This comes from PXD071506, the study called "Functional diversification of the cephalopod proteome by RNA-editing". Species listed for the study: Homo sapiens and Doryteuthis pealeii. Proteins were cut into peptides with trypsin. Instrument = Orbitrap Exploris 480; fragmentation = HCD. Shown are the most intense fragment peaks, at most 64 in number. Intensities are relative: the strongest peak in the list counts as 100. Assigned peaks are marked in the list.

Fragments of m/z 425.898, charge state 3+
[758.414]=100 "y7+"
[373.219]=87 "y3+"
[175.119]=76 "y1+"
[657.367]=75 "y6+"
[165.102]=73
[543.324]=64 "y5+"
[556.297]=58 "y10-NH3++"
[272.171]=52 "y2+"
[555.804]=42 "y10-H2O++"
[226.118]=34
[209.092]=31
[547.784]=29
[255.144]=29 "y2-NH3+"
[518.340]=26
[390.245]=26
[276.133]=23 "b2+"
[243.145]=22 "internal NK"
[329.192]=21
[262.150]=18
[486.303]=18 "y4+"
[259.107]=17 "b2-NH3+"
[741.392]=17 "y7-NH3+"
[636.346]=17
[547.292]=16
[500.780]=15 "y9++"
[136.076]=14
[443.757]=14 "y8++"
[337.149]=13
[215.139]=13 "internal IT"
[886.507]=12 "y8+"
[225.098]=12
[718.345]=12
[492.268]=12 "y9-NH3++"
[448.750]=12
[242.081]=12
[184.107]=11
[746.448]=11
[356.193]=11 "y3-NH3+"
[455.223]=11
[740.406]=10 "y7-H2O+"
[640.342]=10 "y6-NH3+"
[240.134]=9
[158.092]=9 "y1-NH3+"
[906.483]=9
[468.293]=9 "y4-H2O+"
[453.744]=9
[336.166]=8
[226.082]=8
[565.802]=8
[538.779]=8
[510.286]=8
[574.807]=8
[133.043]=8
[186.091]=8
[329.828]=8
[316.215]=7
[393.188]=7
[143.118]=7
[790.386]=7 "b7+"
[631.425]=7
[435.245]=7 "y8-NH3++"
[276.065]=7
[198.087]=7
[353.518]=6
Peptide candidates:
#1 FQNKTNGITPR (confidence 0.99)
Formula: C55H90N18O17; Theoretical neutral mass: 1274.6731 Da; Intensity explained: 60%; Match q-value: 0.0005